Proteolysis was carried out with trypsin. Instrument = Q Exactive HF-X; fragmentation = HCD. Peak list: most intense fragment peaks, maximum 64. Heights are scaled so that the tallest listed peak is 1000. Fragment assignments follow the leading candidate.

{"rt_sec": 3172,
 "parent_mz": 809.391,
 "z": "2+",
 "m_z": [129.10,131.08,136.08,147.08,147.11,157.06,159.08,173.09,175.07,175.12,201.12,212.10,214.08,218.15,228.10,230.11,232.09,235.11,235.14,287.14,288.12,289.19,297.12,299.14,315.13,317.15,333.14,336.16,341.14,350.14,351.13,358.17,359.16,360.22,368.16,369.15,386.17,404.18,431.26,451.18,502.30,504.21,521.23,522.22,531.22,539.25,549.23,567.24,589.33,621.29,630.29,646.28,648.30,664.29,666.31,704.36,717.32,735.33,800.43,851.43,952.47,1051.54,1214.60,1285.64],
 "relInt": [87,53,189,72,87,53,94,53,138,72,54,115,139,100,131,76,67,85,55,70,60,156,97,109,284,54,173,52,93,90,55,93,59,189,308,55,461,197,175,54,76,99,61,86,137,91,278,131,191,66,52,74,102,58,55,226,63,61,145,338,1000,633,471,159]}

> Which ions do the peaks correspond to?
147.11 [y1]; 218.15 [y2]; 289.19 [y3]; 360.22 [y4]; 431.26 [y5]; 502.30 [y6]; 589.33 [y7]; 704.36 [y8]; 851.43 [y9]; 952.47 [y10]; 1051.54 [y11]; 1214.60 [y12]; 1285.64 [y13]; 175.07 [b2]; 232.09 [b3]; 333.14 [b4]; 404.18 [b5]; 567.24 [b6]; 666.31 [b7]; 129.10 [y1-H2O]; 201.12 [y2-NH3]; 157.06 [b2-H2O]; 214.08 [b3-H2O]; 315.13 [b4-H2O]; 386.17 [b5-H2O]; 549.23 [b6-H2O]; 648.30 [b7-H2O]; 147.08 [a2]; 539.25 [a6]; 131.08 [internal-GT-CO]; 159.08 [internal-GT]; 173.09 [internal-TA]; 212.10 [internal-GTA-H2O]; 230.11 [internal-GTA]; 235.11 [internal-AY]; 317.15 [internal-SGTA]; 336.16 [internal-TAY]; 451.18 [internal-TFDS]; 136.08 [imm(Y)]

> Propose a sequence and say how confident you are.
SSGTAYVTFDSAAAAAK
Confidence: very strong

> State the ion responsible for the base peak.
The ion at m/z 952.47 is y10, corresponding to the last 10 residues (TFDSAAAAAK), charge 1+.